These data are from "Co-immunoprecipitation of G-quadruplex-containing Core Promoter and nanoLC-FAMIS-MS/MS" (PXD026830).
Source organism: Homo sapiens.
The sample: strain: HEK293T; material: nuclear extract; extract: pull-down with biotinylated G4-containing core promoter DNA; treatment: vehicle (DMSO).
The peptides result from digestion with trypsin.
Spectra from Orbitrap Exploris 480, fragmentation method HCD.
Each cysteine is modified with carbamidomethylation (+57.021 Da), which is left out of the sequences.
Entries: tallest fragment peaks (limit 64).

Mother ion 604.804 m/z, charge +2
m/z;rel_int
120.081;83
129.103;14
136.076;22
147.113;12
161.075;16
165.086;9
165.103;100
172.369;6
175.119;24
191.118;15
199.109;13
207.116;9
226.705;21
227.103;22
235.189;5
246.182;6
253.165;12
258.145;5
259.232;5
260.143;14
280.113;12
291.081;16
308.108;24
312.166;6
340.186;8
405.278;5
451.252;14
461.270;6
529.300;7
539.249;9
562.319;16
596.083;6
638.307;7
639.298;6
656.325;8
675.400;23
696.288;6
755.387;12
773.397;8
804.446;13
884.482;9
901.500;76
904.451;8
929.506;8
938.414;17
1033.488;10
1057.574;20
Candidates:
1. FCPELTTNVK | secure, 99%
Explained intensity: 42%; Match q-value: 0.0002
Peak labels:
immonium F: 120.081
y8: 901.500
b2: 308.108
y6: 675.400
y5: 562.319
y1-H2O: 129.103
y8 2+: 451.252
y7: 804.446
a2: 280.113
y1: 147.113
y8-NH3: 884.482
int(PEL): 340.186
int(PELTTN): 656.325
y4: 461.270
y2: 246.182